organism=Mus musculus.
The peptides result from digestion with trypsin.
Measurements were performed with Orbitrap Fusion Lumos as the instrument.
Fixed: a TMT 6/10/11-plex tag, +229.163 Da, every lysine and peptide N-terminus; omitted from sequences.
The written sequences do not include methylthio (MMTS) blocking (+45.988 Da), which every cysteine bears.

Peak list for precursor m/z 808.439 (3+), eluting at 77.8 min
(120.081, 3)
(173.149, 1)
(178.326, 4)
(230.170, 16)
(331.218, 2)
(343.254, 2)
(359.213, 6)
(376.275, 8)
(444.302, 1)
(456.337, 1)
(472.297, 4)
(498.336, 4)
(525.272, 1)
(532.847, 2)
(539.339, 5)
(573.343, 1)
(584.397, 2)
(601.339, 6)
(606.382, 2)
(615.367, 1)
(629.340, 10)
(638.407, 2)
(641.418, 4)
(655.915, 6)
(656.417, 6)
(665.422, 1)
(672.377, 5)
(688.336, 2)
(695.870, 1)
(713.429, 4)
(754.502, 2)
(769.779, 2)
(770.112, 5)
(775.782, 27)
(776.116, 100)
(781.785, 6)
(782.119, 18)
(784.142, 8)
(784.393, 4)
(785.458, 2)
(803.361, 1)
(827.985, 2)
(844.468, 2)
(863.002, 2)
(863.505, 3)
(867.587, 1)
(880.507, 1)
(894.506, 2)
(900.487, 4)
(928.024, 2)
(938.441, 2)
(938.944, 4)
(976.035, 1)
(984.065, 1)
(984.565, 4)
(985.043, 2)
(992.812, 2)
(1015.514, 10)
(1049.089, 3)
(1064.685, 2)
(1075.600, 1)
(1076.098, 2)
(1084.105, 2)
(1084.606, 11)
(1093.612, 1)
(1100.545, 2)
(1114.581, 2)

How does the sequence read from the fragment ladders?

Precursor m/z 808.439 at 3+ works out to 2422.295 Da neutral mass.

y series, reading in from the C-terminus, initial value water plus a proton (19.018):
y1 376.275: +357.257 = K(+229.16)
y2 539.339: +163.064 = Y
y3 638.407: +99.068 = V
MH+ exceeds the last y ion by 1784.90, corresponding to a gap of unknown composition

b series (read from the N-terminus; start 1.007, a proton):
b1 359.213: +358.206 = E with the terminal +229.16
b2 472.297: +113.084 = L/I
b3 601.339: +129.042 = E
b4 672.377: +71.038 = A
b5 785.458: +113.081 = L/I
b6 900.487: +115.029 = D
b7 1015.514: +115.027 = D
b8 1114.581: +99.067 = V

b 1114.581 plus y 638.407 differs from the neutral mass plus two protons by 671.32 = a gap of unknown composition

Reading, N- to C-terminus: ELEALDDV<gap 671.32>VYK (unresolved stretches are given as masses). Read L as L or I.

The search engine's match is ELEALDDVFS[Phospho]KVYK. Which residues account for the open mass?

Gap 671.32 -> FS[Phospho]K[TMT6plex] (671.325)
Total: 2422.301 Da calculated, 2422.295 Da from the precursor.

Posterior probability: 0.99
Ions assigned:
precursor-H3PO4 3+: 775.782
cleaved tag: 230.170
b7: 1015.514
y1: 376.275
b1: 359.213
y7-H3PO4 2+ isotope: 656.417
y7-H3PO4 2+: 655.915
b3: 601.339
b4: 672.377
y2: 539.339
b6: 900.487
y4 2+: 498.336
y8-H3PO4 2+: 713.429
b2: 472.297
y11-H3PO4 2+ isotope: 863.505
F immonium: 120.081
y6-H3PO4 2+: 606.382
y3: 638.407
b8: 1114.581
y5-H3PO4 2+: 532.847
y5-H3PO4: 1064.685
a1: 331.218
b5: 785.458
b11-H3PO4 2+: 844.468
y11-H3PO4 2+: 863.002
y13-H3PO4 2+: 984.065
a3: 573.343
a2: 444.302